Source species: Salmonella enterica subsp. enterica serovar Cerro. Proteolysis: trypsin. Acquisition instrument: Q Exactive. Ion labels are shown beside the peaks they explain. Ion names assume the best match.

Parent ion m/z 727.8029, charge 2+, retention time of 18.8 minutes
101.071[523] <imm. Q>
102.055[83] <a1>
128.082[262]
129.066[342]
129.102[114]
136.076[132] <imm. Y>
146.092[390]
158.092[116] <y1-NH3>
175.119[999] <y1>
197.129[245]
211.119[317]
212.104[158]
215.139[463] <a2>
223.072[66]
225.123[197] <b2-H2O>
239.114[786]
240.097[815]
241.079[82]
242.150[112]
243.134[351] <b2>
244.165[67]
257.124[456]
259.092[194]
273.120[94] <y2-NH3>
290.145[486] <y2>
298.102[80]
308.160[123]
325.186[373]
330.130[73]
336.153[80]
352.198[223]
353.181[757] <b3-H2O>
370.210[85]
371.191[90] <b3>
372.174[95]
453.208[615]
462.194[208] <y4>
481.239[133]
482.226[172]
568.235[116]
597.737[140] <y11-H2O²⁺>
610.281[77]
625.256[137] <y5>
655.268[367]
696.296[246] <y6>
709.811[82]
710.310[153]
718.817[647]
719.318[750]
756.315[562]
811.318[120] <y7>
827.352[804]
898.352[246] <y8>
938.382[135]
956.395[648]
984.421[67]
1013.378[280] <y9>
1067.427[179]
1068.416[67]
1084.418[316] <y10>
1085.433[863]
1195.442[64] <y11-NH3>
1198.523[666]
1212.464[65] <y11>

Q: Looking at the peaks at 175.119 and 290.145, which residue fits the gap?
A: A difference of 115.026 is observed; it matches aspartate (D), residue mass 115.027.

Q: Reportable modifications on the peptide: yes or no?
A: No reportable modification.

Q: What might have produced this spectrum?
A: ELQADSDAYGDDR (99%)
Likely interfering peptide: QQIEEATSDYDR [z=2] - b2 257.124, b3 370.210, y3 453.208, y4 568.235, y5 655.268, y6 756.315, y7 827.352, y8 956.395, y9 1085.433, y10 1198.523